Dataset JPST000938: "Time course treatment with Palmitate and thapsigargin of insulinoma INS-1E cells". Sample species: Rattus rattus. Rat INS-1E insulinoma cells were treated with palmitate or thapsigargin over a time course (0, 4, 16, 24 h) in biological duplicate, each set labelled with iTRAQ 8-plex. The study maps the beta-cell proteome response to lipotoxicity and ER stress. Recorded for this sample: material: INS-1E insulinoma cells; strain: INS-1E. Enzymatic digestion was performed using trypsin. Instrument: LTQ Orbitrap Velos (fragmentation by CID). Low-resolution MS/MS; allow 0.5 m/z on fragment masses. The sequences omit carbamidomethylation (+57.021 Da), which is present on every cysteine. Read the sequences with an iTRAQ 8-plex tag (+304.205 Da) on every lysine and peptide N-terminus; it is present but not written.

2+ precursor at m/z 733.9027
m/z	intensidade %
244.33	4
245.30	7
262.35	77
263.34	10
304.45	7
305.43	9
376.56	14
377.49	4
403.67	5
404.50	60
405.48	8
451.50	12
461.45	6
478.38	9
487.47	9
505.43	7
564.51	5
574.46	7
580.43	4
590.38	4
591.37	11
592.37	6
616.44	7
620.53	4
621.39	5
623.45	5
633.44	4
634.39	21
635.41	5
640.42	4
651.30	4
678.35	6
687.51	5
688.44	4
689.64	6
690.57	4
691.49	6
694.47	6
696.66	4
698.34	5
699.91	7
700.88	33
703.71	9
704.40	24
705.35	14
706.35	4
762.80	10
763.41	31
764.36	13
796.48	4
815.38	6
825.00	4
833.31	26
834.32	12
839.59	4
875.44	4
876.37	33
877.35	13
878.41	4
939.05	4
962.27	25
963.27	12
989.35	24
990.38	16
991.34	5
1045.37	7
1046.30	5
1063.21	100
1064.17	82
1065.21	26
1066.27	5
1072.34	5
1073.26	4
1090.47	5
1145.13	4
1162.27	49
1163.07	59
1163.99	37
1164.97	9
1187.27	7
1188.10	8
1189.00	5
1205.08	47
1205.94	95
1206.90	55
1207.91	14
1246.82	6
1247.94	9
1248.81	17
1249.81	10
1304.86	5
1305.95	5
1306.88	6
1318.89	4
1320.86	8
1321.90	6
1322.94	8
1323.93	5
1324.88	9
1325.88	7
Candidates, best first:
- VTEELLTDSR [99%]
Formula: C55[13C]7H107N16[15N]O23; Share of listed intensity explained: 44%; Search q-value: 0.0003
Fragment matches: y2 (262.35), b1 (404.50), b1 isotope (405.48), y4 (478.38), b2-H2O (487.47), b2 (505.43), y5 (591.37), b3-H2O (616.44), b3 (634.39), b3 isotope (635.41), y6 (704.40), y6 isotope (705.35), b4 (763.41), b4 isotope (764.36), y7-H2O (815.38), y7 (833.31), y7 isotope (834.32), b5 (876.37), b5 isotope (877.35), y8 (962.27), y8 isotope (963.27), b6 (989.35), b6 isotope (990.38), y9 (1063.21), y9 isotope (1064.17), b7 (1090.47)